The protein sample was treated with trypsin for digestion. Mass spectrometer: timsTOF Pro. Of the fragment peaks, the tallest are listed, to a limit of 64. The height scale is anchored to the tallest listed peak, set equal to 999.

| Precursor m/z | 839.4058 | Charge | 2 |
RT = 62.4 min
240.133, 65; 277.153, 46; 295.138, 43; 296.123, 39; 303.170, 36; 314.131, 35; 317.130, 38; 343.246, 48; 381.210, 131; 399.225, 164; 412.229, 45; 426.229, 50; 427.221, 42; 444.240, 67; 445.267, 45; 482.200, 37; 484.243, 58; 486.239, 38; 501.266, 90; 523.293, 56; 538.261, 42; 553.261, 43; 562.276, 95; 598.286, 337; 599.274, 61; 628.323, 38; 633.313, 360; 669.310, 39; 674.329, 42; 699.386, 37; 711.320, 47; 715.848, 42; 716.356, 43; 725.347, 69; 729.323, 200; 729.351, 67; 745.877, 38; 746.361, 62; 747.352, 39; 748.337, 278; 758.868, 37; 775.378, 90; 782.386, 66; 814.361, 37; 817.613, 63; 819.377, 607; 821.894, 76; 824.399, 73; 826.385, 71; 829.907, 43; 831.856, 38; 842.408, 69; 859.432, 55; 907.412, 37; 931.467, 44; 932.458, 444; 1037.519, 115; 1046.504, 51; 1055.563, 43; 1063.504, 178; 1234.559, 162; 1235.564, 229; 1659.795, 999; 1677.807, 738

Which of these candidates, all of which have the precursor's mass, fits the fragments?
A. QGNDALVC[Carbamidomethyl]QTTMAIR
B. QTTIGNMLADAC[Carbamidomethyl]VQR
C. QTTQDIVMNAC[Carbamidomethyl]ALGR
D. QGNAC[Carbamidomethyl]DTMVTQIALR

Final answer: B, QTTIGNMLADAC[Carbamidomethyl]VQR.

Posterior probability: 99%
Fragment annotation:
| m/z | ion |
|---|---|
| 303.170 | a3 |
| 314.131 | b3-NH3 |
| 426.229 | b4-H2O |
| 427.221 | b4-NH3 |
| 444.240 | b4 |
| 484.243 | b5-NH3 |
| 501.266 | b5 |
| 562.276 | y4 |
| 598.286 | b6-NH3 |
| 633.313 | y5 |
| 674.329 | y12^2+ |
| 715.848 | y13-H2O^2+ |
| 729.323 | b7-NH3 |
| 746.361 | b7 |
| 748.337 | y6 |
| 775.378 | y14^2+ |
| 819.377 | y7 |
| 842.408 | b8-NH3 |
| 859.432 | b8 |
| 932.458 | y8 |
| 1063.504 | y9 |
| 1234.559 | y11 |
| 1235.564 | y11 iso1 |
| 1677.807 | prec |